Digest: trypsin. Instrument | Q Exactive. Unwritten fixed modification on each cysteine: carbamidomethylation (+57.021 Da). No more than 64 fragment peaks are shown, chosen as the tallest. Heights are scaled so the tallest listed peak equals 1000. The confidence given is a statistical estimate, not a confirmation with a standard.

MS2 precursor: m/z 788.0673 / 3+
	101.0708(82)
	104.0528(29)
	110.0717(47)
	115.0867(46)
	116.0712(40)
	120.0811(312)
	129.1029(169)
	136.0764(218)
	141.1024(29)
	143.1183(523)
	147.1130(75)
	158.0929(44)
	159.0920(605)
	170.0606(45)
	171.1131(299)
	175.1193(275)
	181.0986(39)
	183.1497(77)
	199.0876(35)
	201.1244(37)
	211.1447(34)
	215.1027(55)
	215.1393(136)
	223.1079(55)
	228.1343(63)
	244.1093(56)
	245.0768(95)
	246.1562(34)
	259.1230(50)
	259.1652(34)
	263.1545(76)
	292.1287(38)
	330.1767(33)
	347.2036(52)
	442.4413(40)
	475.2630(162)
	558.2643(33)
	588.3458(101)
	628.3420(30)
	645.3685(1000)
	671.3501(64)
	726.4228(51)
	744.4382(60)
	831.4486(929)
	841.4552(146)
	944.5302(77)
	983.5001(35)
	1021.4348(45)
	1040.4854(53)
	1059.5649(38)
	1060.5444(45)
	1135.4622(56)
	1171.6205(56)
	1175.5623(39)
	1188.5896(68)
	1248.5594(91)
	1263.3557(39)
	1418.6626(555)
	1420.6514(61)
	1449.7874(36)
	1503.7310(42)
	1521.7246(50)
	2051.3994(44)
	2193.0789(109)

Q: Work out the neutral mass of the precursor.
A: With 1.00728 as the proton mass, (m/z − 1.00728) × 3 = 2361.180 Da.

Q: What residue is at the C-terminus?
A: Arginine, R.

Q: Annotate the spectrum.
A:
645.3685: y6
831.4486: y7
159.0920: imm. W
1418.6626: b13
143.1183: a2
120.0811: imm. F
171.1131: b2
175.1193: y1
475.2630: y4
841.4552: b8
588.3458: y5
245.0768: internal DE
101.0708: imm. Q
944.5302: y8
1188.5896: y10
228.1343: internal LN
244.1093: internal WG
347.2036: y3
726.4228: b7
1521.7246: y13
158.0929: y1-NH3
1503.7310: y13-H2O
1059.5649: b10
246.1562: y2
330.1767: y3-NH3
628.3420: y6-NH3

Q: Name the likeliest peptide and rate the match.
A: AVLNTARDFADEDIWGIQTAR
Estimated confidence: very strong